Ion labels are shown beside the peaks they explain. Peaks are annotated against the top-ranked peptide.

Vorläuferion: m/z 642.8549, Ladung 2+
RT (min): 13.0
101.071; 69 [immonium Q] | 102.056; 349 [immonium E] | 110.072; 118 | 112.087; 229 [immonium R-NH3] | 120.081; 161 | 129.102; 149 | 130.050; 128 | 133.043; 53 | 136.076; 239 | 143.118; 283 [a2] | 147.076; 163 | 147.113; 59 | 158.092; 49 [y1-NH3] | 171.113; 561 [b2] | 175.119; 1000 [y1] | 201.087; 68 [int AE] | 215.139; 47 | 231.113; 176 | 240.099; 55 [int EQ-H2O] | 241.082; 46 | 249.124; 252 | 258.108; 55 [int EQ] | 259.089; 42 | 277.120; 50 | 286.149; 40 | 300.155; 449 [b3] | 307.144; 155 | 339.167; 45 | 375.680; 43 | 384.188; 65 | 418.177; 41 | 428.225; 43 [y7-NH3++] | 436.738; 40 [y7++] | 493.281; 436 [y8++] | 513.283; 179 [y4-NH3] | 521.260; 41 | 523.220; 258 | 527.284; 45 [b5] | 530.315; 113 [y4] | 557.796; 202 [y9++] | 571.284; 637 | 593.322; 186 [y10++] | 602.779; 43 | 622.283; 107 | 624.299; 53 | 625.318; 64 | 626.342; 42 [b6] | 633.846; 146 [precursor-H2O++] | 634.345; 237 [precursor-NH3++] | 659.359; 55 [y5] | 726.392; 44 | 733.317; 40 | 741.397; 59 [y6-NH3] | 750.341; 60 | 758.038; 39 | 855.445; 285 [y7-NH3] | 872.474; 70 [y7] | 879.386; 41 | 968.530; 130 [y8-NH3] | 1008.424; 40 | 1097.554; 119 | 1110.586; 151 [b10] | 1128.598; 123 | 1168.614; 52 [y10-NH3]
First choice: VAELNVEQARR (99%)
Modifications: none
Mass error: +0.5 ppm
Bonds covered: 8 of 10
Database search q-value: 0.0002
Protein match: Outer membrane efflux protein domain protein (MXAN_6487, Q1CYB4)
Protein's organism: Myxococcus xanthus
Neutral mass: 1283.695 Da

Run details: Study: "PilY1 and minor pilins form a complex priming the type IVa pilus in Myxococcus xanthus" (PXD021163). Material from Myxococcus xanthus DK 1622 was analysed. Experimental condition: strain: DK1622 derivative. The peptides come from proteins digested with trypsin. Instrument: Q Exactive.